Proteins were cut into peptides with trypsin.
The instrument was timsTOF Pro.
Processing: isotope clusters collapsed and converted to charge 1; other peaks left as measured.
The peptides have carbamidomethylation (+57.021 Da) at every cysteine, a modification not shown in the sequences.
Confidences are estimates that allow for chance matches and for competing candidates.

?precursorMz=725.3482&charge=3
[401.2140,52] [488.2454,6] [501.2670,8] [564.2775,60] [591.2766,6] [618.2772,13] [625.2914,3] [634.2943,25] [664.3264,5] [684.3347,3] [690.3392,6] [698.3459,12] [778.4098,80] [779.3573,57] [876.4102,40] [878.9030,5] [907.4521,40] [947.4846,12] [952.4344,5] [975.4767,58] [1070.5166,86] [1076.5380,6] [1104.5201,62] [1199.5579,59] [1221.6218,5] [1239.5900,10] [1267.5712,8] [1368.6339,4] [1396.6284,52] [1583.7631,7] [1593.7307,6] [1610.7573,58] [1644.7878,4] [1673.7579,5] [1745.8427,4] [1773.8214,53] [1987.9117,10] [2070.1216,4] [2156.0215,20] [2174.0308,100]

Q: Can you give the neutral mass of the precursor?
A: 2173.023 Da, i.e. (m/z − 1.00728) × 3.

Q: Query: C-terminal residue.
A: R, that is, arginine.

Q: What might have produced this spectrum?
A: KTDGVYDPVEYEK[hydroxyisobutyryl]YPER
Reliability: 90%

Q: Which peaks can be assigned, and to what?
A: 401.2140: y3; 564.2775: y4; 778.4098: y5; 907.4521: y6; 1070.5166: y7; 1199.5579: y8; 698.3459: y10++; 1673.7579: y12; 501.2670: b5; 664.3264: b6; 779.3573: b7; 876.4102: b8; 975.4767: b9; 488.2454: b9++; 1104.5201: b10; 634.2943: b11++; 1396.6284: b12; 1610.7573: b13; 1773.8214: b14; 591.2766: y8-H2O++; 625.2914: b11-H2O++; 1593.7307: b13-NH3; 878.9030: b14-NH3++; 947.4846: a9; 1368.6339: a12; 2174.0308: prec; 618.2772: int PVEYE

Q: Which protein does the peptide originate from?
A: Alpha-aminoadipic semialdehyde synthase, mitochondrial (Aass, Q99K67), residues 274 to 290.

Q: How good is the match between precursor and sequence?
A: Calculated m/z: 725.3478; error: +0.6 ppm.

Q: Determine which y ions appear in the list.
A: y3, y4, y5, y6, y7, y8, y10 and y12.